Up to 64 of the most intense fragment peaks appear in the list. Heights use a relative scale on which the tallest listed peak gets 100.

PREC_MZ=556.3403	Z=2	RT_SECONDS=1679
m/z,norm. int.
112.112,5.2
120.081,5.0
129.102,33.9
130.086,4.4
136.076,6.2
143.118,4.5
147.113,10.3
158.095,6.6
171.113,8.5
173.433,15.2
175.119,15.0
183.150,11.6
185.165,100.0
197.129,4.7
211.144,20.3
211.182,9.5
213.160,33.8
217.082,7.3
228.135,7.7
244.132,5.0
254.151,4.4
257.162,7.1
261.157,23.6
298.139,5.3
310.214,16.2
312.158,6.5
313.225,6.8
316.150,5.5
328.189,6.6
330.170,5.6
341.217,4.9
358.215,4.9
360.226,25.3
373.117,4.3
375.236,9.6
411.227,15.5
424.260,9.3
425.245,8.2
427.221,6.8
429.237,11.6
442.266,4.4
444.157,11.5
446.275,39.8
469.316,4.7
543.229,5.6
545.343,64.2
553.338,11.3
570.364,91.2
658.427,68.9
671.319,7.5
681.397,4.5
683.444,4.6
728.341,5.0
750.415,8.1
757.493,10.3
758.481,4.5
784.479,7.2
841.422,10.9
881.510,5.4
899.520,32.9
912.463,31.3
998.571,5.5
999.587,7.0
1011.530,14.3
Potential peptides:
1) IVDTIPIVNK (confidence 99%)
Modifications: none
Elemental formula: C51H90N12O15
Calculated mass: 1110.6649 Da
Error: +1.1 ppm
Explained intensity: 52%
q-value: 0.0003
Protein: Adenylosuccinate synthetase (purA, O68581)
Species: Fusobacterium nucleatum
Residues the ladder does not order: I1-V2, P6-I7
Interpreted peaks:
147.113: y1+
261.157: y2+
360.226: y3+
570.364: y5+
683.444: y6+
899.520: y8+
213.160: b2+
328.189: b3+
429.237: b4+
129.102: y1-H2O+
130.086: y1-NH3+
244.132: y2-NH3+
553.338: y5-NH3+
881.510: y8-H2O+
411.227: b4-H2O+
185.165: a2+
183.150: int. IP-CO
211.144: int. IP
217.082: int. DT
298.139: int. VDT-H2O
310.214: int. PIV
316.150: int. VDT
424.260: int. PIVN
427.221: int. DTIP

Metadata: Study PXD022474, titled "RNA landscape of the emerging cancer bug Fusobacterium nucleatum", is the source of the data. Source species: Fusobacterium nucleatum subsp. nucleatum ATCC 23726. Experimental condition: strain: ATCC 23726. The protein sample was treated with trypsin for digestion. The instrument was Orbitrap Fusion, and the fragmentation method was HCD.